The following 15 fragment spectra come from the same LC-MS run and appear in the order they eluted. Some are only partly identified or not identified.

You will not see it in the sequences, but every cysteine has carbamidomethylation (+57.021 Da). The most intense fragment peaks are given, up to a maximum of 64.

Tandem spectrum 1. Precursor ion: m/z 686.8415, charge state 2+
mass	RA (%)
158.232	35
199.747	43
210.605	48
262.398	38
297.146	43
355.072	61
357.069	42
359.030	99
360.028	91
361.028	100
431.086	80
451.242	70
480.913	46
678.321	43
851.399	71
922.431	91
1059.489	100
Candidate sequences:
1. NKAHASSCALGTR: highly likely
Formula: C54H93N21O19S
Calculated mass: 1371.6677 Da
Share of listed intensity explained: 34%
Ion assignments:
y10	1059.489
y9	922.431
y8	851.399
b4	451.242
precursor-NH3++	678.321

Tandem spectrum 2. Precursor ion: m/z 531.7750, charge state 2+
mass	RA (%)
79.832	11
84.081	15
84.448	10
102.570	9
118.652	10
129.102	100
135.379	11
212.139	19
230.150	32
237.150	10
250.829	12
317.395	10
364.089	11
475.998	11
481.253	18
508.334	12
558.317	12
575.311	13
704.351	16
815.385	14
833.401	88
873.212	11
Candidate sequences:
1. TKEEVTEAR: almost certain
Formula: C43H75N13O18
Calculated mass: 1061.5353 Da
Share of listed intensity explained: 47%
Ion assignments:
y7	833.401
b2	230.150
b2-H2O	212.139
y8++	481.253
y6	704.351
K-NH3 immonium	84.081
y7-H2O	815.385
y5	575.311

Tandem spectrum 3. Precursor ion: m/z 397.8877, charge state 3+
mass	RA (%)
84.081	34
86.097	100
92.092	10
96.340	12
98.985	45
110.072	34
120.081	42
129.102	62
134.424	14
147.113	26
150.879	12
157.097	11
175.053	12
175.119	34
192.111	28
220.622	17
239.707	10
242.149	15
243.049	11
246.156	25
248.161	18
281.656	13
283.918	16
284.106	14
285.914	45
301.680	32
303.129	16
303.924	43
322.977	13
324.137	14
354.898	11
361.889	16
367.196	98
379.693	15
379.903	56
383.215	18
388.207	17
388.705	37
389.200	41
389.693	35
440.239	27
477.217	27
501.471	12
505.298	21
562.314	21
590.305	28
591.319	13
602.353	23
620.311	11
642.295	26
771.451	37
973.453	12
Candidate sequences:
1. GPLHGGAPSAVTK: highly likely
Formula: C52H86N16O16
Calculated mass: 1190.6408 Da
Share of listed intensity explained: 29%
Ion assignments:
L/I immonium	86.097
y1-H2O	129.102
K-NH3 immonium	84.081
H immonium	110.072
y6++	301.680
b7	590.305
y1	147.113
y6	602.353
y5	505.298
a7	562.314
y2	248.161

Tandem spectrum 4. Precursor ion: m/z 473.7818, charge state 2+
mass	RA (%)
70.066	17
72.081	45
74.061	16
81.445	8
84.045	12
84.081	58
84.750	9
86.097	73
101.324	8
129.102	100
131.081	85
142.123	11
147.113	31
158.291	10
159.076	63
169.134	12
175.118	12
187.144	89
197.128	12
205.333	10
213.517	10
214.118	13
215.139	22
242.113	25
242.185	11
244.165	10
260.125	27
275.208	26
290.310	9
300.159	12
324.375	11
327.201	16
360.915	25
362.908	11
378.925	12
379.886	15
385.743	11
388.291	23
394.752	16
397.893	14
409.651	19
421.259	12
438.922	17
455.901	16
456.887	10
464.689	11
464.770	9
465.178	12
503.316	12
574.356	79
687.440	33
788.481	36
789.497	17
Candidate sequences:
1. SATIADLKK: almost certain
Formula: C41H75N11O14
Calculated mass: 945.5495 Da
Share of listed intensity explained: 68%
Ion assignments:
y1-H2O	129.102
int TI-CO	187.144
a2	131.081
y5	574.356
L/I immonium	86.097
b2	159.076
K-NH3 immonium	84.081
y7	788.481
y6	687.440
y1	147.113
b3	260.125
y2	275.208
b3-H2O	242.113
y3	388.291
int TI	215.139
T immonium	74.061
y7++	394.752
int TI-H2O	197.128
y4	503.316
y8-H2O++	421.259
y7-H2O++	385.743
int LK	242.185
precursor-H2O++	464.770

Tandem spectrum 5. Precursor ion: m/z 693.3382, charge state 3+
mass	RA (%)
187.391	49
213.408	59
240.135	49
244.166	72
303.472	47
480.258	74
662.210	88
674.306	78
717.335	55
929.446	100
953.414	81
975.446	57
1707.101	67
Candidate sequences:
1. KDGEVLAESPVTAKDDM(+15.99)EK: about even
Ion assignments:
b9	929.446
y8	953.414
y12-H2O++	674.306
y18++	975.446

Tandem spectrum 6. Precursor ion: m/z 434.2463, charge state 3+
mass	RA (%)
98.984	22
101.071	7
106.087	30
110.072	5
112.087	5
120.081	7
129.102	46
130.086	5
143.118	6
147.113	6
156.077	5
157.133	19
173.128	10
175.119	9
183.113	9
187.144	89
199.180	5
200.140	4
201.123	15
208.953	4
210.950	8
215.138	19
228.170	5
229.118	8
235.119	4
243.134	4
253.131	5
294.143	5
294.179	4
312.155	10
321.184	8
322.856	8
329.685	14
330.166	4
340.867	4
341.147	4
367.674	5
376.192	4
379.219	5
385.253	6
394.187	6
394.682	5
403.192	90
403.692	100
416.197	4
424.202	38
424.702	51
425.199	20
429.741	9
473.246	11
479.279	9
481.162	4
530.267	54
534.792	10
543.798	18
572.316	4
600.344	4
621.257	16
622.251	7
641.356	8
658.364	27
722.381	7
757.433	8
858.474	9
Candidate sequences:
1. TLEVTVKGPGSGR: almost certain
Formula: C55H97N17O19
Calculated mass: 1299.7147 Da
Share of listed intensity explained: 33%
Ion assignments:
a2	187.144
y6	530.267
y7	658.364
b2	215.138
y11++	543.798
y7++	329.685
y5	473.246
int EVT-H2O	312.155
y11-H2O++	534.792
y10++	479.279
y9++	429.741
y9	858.474
y1	175.119
y8	757.433
R-NH3 immonium	112.087
y8++	379.219
int EVT	330.166
y12++	600.344
y4	376.192

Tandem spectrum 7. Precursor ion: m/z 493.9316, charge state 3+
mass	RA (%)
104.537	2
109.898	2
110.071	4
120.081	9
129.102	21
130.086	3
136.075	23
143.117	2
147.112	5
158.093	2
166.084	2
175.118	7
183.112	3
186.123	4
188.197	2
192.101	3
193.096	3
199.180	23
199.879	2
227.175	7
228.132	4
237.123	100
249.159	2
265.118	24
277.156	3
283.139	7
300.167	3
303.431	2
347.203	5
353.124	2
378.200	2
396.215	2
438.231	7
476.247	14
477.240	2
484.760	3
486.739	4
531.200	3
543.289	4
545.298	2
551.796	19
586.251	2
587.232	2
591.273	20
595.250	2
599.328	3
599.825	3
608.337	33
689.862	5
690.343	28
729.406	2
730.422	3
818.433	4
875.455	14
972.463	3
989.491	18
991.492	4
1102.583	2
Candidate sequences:
1. TYLINGKVDEATR: almost certain
Formula: C64H106N18O22
Calculated mass: 1478.7729 Da
Share of listed intensity explained: 78%
Ion assignments:
a2	237.123
y11++	608.337
y6	690.343
b2	265.118
Y immonium	136.075
int LI-CO	199.180
y5	591.273
y10++	551.796
y9	989.491
y8	875.455
y4	476.247
y8++	438.231
y1	175.118
int LI	227.175
y12++	689.862
y3	347.203
int IN	228.132
y7	818.433
int GK	186.123
y9-NH3++	486.739
y11-NH3++	599.825
y9-NH3	972.463
int YL	277.156
y11-H2O++	599.328
int NGK	300.167
int YL-CO	249.159
y10	1102.583
b3	378.200
y1-NH3	158.093

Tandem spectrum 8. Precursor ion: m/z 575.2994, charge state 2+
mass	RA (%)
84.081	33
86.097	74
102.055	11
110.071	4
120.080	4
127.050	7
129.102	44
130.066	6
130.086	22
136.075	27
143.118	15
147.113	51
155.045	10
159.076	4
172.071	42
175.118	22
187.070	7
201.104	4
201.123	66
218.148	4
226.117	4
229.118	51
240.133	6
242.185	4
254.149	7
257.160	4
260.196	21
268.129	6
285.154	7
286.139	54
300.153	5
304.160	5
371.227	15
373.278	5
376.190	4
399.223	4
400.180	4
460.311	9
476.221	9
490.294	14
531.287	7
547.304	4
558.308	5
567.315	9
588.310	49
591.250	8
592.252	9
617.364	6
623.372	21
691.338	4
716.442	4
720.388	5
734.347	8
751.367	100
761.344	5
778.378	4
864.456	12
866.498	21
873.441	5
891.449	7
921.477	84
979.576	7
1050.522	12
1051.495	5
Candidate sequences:
1. VEGIYGNIER: almost certain
Formula: C50H80N14O17
Calculated mass: 1148.5826 Da
Share of listed intensity explained: 57%
Ion assignments:
y6	751.367
y8	921.477
L/I immonium	86.097
a2	201.123
b3	286.139
b2	229.118
y5	588.310
Y immonium	136.075
y1	175.118
a4	371.227
y9	1050.522
y7	864.456
E immonium	102.055
y6-NH3	734.347
y4	531.287
int EG	187.070
b3-H2O	268.129
y2	304.160
int EGI	300.153
int EG-CO	159.076
y6++	376.190
b4	399.223
Probable co-eluting peptide: GNLDKYSLLK/2 at m/z 575.83, with y1 147.113, b2 172.071, y2 260.196, b3 285.154, y3 373.278, b4 400.180, y4 460.311, y5 623.372, b6 691.338, y7 866.498, y8 979.576

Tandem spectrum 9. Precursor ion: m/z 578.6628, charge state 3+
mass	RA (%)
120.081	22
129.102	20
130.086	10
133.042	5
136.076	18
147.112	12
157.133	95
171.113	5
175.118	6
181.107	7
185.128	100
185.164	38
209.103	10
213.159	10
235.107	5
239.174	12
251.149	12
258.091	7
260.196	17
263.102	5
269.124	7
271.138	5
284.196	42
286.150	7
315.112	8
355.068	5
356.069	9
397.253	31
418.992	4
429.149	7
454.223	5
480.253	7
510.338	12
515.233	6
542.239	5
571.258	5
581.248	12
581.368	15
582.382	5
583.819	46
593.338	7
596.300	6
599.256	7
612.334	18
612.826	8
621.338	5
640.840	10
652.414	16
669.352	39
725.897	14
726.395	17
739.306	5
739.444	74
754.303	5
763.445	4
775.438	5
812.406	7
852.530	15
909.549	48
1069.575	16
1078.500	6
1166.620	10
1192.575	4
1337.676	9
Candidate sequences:
1. AIVIGGGPCGLSAAIHLK: almost certain
Formula: C77H132N22O21S
Calculated mass: 1732.9658 Da
Share of listed intensity explained: 76%
Ion assignments:
b2	185.128
a2	157.133
y7	739.444
y9	909.549
y11++	583.819
b3	284.196
y14++	669.352
int IV-CO	185.164
y3	397.253
y1-H2O	129.102
y12++	612.334
y15++ iso1	726.395
y2	260.196
y6	652.414
y10	1069.575
y5	581.368
y8	852.530
y15++	725.897
y1	147.112
int IH	251.149
y4	510.338
y1-NH3	130.086
y11	1166.620
y13++	640.840
int IV	213.159
int GPC	315.112
int GGGP	269.124
int PC	258.091
int IG	171.113
C(cam) immonium	133.042
y16++	775.438

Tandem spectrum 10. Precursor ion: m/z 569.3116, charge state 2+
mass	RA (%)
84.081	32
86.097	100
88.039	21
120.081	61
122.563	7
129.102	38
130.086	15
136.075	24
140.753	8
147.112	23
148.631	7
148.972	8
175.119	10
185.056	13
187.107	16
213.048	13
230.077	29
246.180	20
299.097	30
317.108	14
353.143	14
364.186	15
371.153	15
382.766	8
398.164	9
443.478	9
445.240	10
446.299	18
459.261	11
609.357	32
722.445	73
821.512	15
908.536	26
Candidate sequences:
1. DNSVLYSIVK: almost certain
Formula: C51H84N12O17
Calculated mass: 1136.6077 Da
Share of listed intensity explained: 76%
Ion assignments:
L/I immonium	86.097
y6	722.445
y1-H2O	129.102
K-NH3 immonium	84.081
y5	609.357
b3-H2O	299.097
b2	230.077
y8	908.536
Y immonium	136.075
y1	147.112
a1	88.039
y2	246.180
y4	446.299
int SV	187.107
int LYS	364.186
y1-NH3	130.086
y7	821.512
b3	317.108
b2-NH3	213.048
b4-H2O	398.164

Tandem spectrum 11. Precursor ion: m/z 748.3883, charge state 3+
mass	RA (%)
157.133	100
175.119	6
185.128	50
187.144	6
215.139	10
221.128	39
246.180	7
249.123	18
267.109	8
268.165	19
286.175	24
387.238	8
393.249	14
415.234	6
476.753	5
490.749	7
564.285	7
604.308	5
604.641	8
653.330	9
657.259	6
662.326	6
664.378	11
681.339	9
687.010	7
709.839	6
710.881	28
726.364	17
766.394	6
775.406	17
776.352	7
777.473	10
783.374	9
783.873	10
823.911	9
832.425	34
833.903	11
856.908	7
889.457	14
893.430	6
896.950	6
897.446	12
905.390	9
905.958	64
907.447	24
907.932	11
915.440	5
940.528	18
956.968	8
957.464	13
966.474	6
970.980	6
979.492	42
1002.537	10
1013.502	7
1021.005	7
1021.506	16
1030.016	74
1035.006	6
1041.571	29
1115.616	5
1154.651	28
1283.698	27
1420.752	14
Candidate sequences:
1. ALTFFNEHELTYLRDFVK: almost certain
Formula: C106H155N25O29
Calculated mass: 2242.1423 Da
Share of listed intensity explained: 74%
Ion assignments:
a2	157.133
y16++	1030.016
y14++	905.958
b2	185.128
y15++	979.492
int TF-CO	221.128
y13++	832.425
y8	1041.571
y9	1154.651
y11++	710.881
y10	1283.698
b3	286.175
b3-H2O	268.165
int TF	249.123
y7	940.528
y12++	775.406
y16-NH3++	1021.506
y11	1420.752
y3	393.249
y14-NH3++	897.446
y5	664.378
int LT	215.139
y13-NH3++	823.911
y15+++	653.330
int EH	267.109
y16+++	687.010
y16-H2O++	1021.005
y2	246.180
y14-H2O++	896.950
y15-NH3++	970.980
int LT-CO	187.144
y12-H2O++	766.394
b4-H2O	415.234

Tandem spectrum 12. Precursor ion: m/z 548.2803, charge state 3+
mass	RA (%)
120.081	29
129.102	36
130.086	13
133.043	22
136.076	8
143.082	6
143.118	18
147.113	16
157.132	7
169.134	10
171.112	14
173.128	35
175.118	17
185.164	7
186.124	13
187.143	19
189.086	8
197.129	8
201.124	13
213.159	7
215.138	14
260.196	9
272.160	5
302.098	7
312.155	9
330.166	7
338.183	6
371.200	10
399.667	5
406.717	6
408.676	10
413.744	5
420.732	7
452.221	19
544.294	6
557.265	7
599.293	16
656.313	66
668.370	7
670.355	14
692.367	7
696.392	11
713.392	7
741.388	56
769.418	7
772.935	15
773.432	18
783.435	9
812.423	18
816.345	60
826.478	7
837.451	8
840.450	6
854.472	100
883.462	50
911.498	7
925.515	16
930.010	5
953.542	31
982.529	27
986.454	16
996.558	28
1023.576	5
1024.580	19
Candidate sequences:
1. LTLDTIGLCGFNYR: almost certain
Formula: C73H115N19O22S
Calculated mass: 1641.8185 Da
Share of listed intensity explained: 32%
Ion assignments:
y5	656.313
y6	816.345
F immonium	120.081
C(cam) immonium	133.043
a2	187.143
y3	452.221
y1	175.118
y8	986.454
y4	599.293
b2	215.138
b7-H2O	696.392
y6++	408.676
int TLD-H2O	312.155
Y immonium	136.076
b2-H2O	197.129
int TLD	330.166
y2	338.183
b5	544.294
int TIG	272.160

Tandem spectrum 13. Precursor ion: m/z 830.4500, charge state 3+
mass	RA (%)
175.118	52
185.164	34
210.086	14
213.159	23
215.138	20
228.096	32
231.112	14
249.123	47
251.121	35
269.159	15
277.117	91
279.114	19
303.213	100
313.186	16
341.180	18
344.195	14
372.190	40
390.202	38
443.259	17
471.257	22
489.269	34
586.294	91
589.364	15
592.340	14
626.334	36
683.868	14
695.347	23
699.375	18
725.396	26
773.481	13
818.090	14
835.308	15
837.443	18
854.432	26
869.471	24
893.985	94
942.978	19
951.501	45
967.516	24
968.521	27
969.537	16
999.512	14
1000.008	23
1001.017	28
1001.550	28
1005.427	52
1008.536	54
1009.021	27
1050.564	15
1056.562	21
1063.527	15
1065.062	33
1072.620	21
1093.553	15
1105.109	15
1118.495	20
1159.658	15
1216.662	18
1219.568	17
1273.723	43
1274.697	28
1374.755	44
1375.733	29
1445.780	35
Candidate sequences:
1. EFIVVDPMLATGGSAVEAINSLKK: almost certain
Formula: C111H185N27O35S
Calculated mass: 2488.3247 Da
Share of listed intensity explained: 35%
Ion assignments:
y18++	893.985
b2	277.117
a2	249.123
y19++	951.501
y14	1374.755
y13	1273.723
b3-H2O	372.190
b3	390.202
y15	1445.780
b4	489.269
b4-H2O	471.257
y10	1072.620
y19-NH3++	942.978
y8-NH3++	443.259
y5	589.364
y21++	1050.564
y11	1159.658
y7	773.481

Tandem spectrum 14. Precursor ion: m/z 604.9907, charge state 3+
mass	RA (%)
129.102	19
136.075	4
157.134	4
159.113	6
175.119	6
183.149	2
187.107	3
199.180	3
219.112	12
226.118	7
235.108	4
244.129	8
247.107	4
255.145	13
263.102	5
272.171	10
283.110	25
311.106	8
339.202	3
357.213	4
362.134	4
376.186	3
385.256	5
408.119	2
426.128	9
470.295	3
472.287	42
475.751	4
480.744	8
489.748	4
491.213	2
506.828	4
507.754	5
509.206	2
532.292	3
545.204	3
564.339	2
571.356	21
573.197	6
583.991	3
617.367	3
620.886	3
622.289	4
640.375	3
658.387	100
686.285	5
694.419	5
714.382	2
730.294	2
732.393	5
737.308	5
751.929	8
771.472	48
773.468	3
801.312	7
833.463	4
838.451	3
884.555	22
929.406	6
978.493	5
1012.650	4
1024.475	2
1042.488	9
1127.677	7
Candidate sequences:
1. M(+15.99)YDFLDKLISVSLPR: almost certain
Formula: C83H133N19O24S
Calculated mass: 1811.9492 Da
Share of listed intensity explained: 83%
Ion assignments:
y6	658.387
y7	771.472
y4	472.287
a2	283.110
y8	884.555
y5	571.356
y2-NH3	255.145
y2	272.171
b8	1042.488
b3	426.128
y13++	751.929
int DK	244.129
b2	311.106
y10	1127.677
b6	801.312
y1	175.119
b7	929.406
int SV-CO	159.113
b4	573.197
b6-CH4SO	737.308
y12++	694.419
y3	385.256
int DF	263.102
b8-CH4SO	978.493
b5	686.285
b5-CH4SO	622.289
Y immonium	136.075
y14++	833.463
y9	1012.650
b3-CH4SO	362.134
int LDK	357.213
y9++	506.828
b2-CH4SO	247.107
int DF-CO	235.108
int DFL	376.186
y11++	620.886
int LDKL	470.295
int SV	187.107
y6-H2O	640.375
a4	545.204
b4-CH4SO	509.206
y10++	564.339
int DFLD	491.213
b3-H2O	408.119
b8-H2O	1024.475

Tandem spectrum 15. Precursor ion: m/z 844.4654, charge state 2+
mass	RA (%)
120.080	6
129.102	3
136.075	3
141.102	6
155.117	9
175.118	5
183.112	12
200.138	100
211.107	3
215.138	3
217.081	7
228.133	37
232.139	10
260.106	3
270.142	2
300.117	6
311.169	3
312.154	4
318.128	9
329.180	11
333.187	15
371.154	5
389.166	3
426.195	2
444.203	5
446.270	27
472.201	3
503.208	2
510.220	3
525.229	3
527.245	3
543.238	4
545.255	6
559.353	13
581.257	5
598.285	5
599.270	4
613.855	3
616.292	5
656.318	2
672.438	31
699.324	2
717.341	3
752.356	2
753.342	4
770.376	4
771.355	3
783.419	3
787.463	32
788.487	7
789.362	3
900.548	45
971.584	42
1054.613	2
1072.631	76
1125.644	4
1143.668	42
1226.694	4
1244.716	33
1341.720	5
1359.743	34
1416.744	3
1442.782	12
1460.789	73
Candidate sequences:
1. NITDTATALDLILTGR: almost certain
Formula: C72H126N20O26
Calculated mass: 1686.9152 Da
Share of listed intensity explained: 88%
Ion assignments:
a2	200.138
y10	1072.631
y14	1460.789
y8	900.548
y11	1143.668
y9	971.584
b2	228.133
y13	1359.743
y12	1244.716
y7	787.463
y6	672.438
y4	446.270
y3	333.187
y5	559.353
y14-H2O	1442.782
b3	329.180
y2	232.139
int TDT	318.128
int TD	217.081
int TDT-H2O	300.117
b5	545.255
b6	616.292
b6-H2O	598.285
y13-H2O	1341.720
y1	175.118
b4	444.203
y12-H2O	1226.694
b6-NH3	599.270
b3-NH3	312.154
b8-NH3	771.355
b5-H2O	527.245
b7	717.341
y12-H2O++	613.855
int IT	215.138
b2-NH3	211.107
int TDTA	389.166
b3-H2O	311.169
b7-H2O	699.324
b4-H2O	426.195
y10-H2O	1054.613

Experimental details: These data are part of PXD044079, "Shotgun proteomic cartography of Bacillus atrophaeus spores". Source organism: Bacillus atrophaeus ATCC 9372. The sample: strain: ATCC 9372; material: spores; extract: SDS-PAGE single band, trypsin digest. Proteolysis: trypsin. Tandem mass spectra were obtained on Q Exactive HF.